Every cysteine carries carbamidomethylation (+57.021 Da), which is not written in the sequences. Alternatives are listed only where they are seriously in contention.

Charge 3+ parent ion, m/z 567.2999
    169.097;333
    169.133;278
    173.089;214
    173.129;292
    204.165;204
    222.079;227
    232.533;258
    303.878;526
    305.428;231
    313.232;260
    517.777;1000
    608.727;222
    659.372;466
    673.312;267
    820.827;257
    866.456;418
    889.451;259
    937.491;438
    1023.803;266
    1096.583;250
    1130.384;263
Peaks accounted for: y7 (659.372)
Proposed peptide: TGDVAEGVGAAIGGIGVEK, weak, 60%

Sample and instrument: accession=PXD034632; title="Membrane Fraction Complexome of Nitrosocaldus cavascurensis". Species sampled: Candidatus Nitrosocaldus cavascurensis. Sample conditions: material: cell membrane fraction; medium: freshwater medium with 1 mM ammonium chloride and 1 mM pyruvate; setting: bioreactor batch culture at 68 °C, pH 7.0; extract: n-dodecyl-beta-D-maltoside solubilized membrane proteins, blue-native PAGE gel bands. Proteolytic enzyme: trypsin. Acquisition was done on Q Exactive HF. These are deconvoluted peaks, so an ion of higher charge, the precursor included, can appear at its 1+ m/z.